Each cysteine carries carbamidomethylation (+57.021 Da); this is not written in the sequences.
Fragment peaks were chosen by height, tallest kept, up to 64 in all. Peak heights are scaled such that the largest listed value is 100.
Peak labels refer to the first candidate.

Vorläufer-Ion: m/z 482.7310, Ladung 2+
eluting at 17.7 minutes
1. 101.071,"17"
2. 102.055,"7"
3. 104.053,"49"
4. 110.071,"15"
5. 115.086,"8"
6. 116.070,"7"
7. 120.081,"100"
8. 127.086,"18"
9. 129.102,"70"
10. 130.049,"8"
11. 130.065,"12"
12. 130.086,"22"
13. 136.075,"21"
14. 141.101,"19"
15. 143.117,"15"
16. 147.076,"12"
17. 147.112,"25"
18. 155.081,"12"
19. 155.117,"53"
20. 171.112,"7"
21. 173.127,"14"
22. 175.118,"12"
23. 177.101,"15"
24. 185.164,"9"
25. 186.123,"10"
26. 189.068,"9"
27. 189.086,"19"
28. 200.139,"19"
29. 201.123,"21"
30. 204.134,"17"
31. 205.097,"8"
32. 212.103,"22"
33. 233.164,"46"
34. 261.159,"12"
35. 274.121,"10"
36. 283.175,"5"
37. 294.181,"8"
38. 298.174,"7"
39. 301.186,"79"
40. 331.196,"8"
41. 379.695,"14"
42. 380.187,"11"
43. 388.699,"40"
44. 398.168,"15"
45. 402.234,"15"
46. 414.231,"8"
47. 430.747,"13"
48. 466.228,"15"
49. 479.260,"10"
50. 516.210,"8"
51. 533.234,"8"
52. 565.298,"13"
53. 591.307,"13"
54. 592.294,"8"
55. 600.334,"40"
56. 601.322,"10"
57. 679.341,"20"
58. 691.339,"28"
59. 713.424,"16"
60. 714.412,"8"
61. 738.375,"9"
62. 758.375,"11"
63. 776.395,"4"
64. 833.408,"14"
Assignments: {"147.112": "y1+ +K", "204.134": "y2+ +G", "301.186": "y3+ +P", "402.234": "y4+ +T", "565.298": "y5+ +Y", "679.341": "y6+ +N", "776.395": "y7+ +P", "388.699": "y7++", "833.408": "y8+ +G", "189.068": "b2+ +MG", "129.102": "y1-H2O+", "130.086": "y1-NH3+", "186.123": "y2-H2O+", "283.175": "y3-H2O+", "758.375": "y7-H2O+", "379.695": "y7-H2O++", "380.187": "y7-NH3++", "104.053": "imm M", "136.075": "imm Y"}
Proposed sequence: MGPNYTPGK [99%]
Molecular formula: C42H65N11O13S
Theoretical neutral mass: 963.4484 Da
Error: -1.0 ppm
Intensity explained: 38%
Measured neutral mass: 963.447 Da

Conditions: Species: Homo sapiens. Experimental condition: run type: fraction series; strain: MHCC97H; material: cells; health: hepatocellular carcinoma; method: Q Exactive, data-dependent LC-MS/MS. Precursors were fragmented using HCD.